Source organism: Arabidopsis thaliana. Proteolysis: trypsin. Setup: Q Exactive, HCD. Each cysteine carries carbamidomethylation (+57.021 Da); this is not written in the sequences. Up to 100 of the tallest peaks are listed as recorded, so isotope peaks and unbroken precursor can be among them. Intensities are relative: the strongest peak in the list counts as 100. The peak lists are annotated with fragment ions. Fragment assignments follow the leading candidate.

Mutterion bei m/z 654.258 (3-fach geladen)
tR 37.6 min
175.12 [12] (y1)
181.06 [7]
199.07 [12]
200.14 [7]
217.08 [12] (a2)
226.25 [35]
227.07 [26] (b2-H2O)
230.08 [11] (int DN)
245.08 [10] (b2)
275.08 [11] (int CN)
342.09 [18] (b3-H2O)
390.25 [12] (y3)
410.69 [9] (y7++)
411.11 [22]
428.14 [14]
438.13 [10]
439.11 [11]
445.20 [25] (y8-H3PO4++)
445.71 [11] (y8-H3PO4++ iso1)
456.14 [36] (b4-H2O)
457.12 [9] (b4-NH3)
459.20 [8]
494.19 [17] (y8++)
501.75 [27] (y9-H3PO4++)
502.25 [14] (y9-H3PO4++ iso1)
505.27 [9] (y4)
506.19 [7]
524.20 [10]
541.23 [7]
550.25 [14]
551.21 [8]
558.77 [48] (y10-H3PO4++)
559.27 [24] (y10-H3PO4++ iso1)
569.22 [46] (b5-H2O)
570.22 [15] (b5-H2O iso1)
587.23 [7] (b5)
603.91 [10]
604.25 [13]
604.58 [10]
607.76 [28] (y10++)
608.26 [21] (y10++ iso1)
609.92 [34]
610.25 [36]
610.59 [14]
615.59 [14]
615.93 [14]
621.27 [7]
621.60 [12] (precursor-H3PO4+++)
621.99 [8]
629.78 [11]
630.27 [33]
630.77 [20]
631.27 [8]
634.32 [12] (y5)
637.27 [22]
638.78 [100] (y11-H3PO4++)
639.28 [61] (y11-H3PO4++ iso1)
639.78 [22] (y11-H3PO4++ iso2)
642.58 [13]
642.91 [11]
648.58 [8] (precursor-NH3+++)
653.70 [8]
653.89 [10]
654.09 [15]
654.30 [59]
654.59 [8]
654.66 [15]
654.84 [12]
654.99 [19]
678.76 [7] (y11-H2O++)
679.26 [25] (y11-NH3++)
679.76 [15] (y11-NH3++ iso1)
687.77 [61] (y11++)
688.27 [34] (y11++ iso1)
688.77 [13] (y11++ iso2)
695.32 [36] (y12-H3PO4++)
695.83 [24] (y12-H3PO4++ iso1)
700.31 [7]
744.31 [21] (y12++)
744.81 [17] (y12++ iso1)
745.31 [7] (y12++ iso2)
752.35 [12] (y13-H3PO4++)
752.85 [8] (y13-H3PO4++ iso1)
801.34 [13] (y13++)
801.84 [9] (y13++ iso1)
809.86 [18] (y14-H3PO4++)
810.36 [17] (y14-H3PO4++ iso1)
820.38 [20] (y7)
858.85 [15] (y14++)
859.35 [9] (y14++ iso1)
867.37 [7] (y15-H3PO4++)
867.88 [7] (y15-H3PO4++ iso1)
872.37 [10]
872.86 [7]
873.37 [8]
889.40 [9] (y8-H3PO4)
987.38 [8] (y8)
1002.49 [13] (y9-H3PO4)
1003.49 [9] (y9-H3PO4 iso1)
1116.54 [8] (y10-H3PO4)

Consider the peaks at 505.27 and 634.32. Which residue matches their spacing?
Observed difference: 129.05. Matching residue: glutamate (E). Residue mass: 129.04.

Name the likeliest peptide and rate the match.
EDDNLCNLS(+79.97)GEEDSKR (0.99)